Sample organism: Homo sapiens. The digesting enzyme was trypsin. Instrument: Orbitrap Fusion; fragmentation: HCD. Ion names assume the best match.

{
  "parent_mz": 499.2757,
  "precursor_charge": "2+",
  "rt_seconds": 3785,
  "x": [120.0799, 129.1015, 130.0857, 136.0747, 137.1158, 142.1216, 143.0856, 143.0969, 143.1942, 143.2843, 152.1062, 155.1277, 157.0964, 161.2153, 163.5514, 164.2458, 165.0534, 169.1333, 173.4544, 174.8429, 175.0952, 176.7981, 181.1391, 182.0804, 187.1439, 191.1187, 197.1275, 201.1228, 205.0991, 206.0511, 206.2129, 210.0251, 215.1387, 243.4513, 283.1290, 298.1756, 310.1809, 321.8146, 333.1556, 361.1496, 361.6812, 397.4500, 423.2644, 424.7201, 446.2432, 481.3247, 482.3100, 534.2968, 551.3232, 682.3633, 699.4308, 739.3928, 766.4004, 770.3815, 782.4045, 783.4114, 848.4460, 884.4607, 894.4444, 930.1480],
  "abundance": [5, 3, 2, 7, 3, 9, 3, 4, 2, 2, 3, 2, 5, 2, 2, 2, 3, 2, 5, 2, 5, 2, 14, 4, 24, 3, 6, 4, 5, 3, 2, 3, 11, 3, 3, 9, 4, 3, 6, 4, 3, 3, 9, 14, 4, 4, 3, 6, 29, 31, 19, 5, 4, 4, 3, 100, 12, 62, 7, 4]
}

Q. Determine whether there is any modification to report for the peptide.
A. Yes, namely a heavy SILAC label on R8.

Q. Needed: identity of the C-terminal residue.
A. Arginine [R].

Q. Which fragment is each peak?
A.
| m/z | ion |
|---|---|
| 783.41 | y6 |
| 884.46 | y7 |
| 682.36 | y5 |
| 551.32 | y4 |
| 187.14 | a2 |
| 181.14 | y1 |
| 215.14 | b2 |
| 423.26 | y3 |
| 298.18 | b3-H2O |
| 534.30 | y4-NH3 |
| 197.13 | b2-H2O |
| 310.18 | y2 |

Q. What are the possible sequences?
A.
1. ITTMQLER[Label:13C(6)]: 99%

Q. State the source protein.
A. Eukaryotic translation initiation factor 3 subunit A (EIF3A, Q14152), residues 733 to 740.

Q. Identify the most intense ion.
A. m/z 783.4114 is labelled y6, which refers to the last 6 residues (TMQLER), charge 1+.